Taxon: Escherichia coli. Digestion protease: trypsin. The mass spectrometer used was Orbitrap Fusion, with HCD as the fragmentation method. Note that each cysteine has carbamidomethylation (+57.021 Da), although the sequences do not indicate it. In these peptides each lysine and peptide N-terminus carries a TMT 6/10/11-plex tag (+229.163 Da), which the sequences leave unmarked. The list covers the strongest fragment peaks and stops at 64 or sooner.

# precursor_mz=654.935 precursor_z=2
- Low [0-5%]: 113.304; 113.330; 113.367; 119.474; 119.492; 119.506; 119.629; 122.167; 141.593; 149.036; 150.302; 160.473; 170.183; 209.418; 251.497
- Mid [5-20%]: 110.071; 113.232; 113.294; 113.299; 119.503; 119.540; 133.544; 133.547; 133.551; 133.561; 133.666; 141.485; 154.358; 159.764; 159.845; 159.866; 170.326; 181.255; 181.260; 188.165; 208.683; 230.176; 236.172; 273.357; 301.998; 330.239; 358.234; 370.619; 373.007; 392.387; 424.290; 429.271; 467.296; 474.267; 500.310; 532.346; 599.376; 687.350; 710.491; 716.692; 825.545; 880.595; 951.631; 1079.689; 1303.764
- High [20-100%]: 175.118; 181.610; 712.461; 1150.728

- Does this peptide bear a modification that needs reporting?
  The answer is no.

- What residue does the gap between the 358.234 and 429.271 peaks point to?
  Peak-to-peak difference 71.037; matches alanine (A), residue mass 71.037.

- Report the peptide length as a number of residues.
  Peptide length = 10 residues.

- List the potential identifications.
  QAAVLIPIVR [firm, 99%]

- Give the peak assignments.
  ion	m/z
y1	175.118
a1	330.239
b1	358.234
b2	429.271
y4-NH3	467.296
b3	500.310
b4	599.376
y6	710.491
b5	712.461
b6	825.545
y8	880.595
y9	951.631

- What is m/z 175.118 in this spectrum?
  At m/z 175.118: y1, corresponding to the last residue (R), charge 1+.

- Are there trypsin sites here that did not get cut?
  No missed sites.

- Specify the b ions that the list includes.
  b1, b2, b3, b4, b5 and b6.